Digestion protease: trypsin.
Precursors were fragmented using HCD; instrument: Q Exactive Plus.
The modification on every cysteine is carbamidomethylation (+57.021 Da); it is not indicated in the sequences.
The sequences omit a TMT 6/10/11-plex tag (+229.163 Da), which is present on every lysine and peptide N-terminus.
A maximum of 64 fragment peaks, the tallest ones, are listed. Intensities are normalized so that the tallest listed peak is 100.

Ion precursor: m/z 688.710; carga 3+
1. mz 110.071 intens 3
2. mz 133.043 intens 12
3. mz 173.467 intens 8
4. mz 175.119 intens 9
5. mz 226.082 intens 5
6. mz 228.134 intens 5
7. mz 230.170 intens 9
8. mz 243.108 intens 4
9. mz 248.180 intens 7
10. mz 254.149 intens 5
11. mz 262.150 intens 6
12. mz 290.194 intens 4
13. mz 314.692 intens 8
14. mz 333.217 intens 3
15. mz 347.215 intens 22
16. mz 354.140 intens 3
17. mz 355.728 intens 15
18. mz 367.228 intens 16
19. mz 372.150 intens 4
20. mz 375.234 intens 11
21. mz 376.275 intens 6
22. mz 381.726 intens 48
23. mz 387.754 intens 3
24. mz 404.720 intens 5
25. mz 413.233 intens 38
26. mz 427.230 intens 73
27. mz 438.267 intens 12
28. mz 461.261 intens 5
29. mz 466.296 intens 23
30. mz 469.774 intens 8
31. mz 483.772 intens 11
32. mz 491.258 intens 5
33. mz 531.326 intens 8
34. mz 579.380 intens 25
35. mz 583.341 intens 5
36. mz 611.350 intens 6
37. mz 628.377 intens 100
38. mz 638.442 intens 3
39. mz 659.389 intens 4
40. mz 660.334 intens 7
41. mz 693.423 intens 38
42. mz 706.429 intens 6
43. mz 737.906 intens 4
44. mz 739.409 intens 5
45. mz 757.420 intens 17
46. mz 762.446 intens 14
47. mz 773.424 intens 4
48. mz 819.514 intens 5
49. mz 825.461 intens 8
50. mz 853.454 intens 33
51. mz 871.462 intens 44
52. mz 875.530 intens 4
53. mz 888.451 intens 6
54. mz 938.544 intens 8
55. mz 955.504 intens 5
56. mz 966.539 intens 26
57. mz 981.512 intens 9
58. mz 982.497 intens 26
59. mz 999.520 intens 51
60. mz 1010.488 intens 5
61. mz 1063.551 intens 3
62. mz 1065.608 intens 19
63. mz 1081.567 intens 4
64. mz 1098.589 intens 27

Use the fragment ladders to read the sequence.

Precursor m/z = 688.710, charge = 3+, neutral mass = 2063.108 Da.

From a start of water plus a proton (19.018), the y ions read from the C-terminal end:
y1 175.119: +156.101 = R
y2 262.150: +87.031 = S
y3 375.234: +113.084 = L/I
y ion 531.326: +156.092 = a gap (could be R, or G + V, in either order)
y ion 628.377: +97.051 = P
y ion 757.420: +129.043 = E
y ion 871.462: +114.042 = N
y ion 999.520: +128.058 = Q
y ion 1098.589: +99.069 = V
Remaining mass between the last y ion and MH+: 965.53 = an unassigned stretch

b series from the N-terminal end, starting value H+ (1.007):
b1 367.228: +366.221 = H with the terminal +229.16
b2 466.296: +99.068 = V
b3 579.380: +113.084 = L/I
b4 693.423: +114.043 = N
b5 853.454: +160.031 = C(+57.02)
b6 966.539: +113.085 = L/I
b7 1065.608: +99.069 = V

What the steps support is HVLNCLVQNEP[156.092 Da]LSR; they leave the rest open. L = Leu or Ile.

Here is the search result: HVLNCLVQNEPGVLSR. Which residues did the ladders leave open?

Gap 156.092 -> GV (156.090)
Total: 2063.115 Da calculated, 2063.108 Da from the precursor.

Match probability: 99%
Peaks accounted for: 110.071 immonium H | 133.043 immonium C(cam) | 175.119 y1 | 228.134 internal LN | 230.170 intact tag | 243.108 internal QN | 254.149 internal PGV | 262.150 y2 | 290.194 b3^2 | 314.692 y6^2 | 347.215 b4^2 | 354.140 internal QNE-H2O | 367.228 b1 | 372.150 internal QNE | 375.234 y3 | 427.230 b5^2 | 466.296 b2 | 483.772 b6^2 | 491.258 y9-H2O^2 | 531.326 y5 | 579.380 b3 | 611.350 y6-NH3 | 628.377 y6 | 693.423 b4 | 739.409 y7-H2O | 757.420 y7 | 825.461 a5 | 853.454 b5 | 871.462 y8 | 938.544 a6 | 966.539 b6 | 981.512 y9-H2O | 982.497 y9-NH3 | 999.520 y9 | 1065.608 b7 | 1081.567 y10-NH3 | 1098.589 y10